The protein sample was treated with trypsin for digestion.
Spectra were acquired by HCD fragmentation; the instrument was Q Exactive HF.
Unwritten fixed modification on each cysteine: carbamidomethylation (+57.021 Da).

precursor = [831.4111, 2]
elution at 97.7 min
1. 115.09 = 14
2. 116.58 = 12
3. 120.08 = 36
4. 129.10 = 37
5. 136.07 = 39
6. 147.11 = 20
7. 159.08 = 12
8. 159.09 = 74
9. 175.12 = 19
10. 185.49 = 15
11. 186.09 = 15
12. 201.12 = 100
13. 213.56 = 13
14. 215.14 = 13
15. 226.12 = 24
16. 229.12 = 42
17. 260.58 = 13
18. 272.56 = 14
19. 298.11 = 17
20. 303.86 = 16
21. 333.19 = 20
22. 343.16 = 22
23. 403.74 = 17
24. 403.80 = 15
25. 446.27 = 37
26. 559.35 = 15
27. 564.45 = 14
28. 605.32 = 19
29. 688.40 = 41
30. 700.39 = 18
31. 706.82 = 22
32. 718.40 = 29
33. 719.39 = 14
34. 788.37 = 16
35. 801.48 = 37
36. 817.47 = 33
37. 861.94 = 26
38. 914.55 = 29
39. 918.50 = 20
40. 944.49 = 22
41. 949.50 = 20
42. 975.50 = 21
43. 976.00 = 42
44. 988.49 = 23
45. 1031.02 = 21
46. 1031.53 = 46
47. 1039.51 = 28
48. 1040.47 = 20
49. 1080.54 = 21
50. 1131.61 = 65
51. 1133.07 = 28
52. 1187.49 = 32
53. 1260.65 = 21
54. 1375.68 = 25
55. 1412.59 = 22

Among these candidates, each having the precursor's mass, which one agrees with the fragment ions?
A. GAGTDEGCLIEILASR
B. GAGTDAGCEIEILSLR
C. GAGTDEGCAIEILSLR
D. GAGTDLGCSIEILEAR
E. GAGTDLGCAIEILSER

Choice A (GAGTDEGCLIEILASR). Compare the matched b and y ions: 11 for A, 4 for B, 6 for C, 4 for D and 4 for E.

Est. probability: 99%
Peak assignments: y1 175.12 | b3 186.09 | y3 333.19 | y4 446.27 | y5 559.35 | y6 688.40 | y7 801.48 | y8 914.55 | y10 1131.61 | y11 1260.65 | y12 1375.68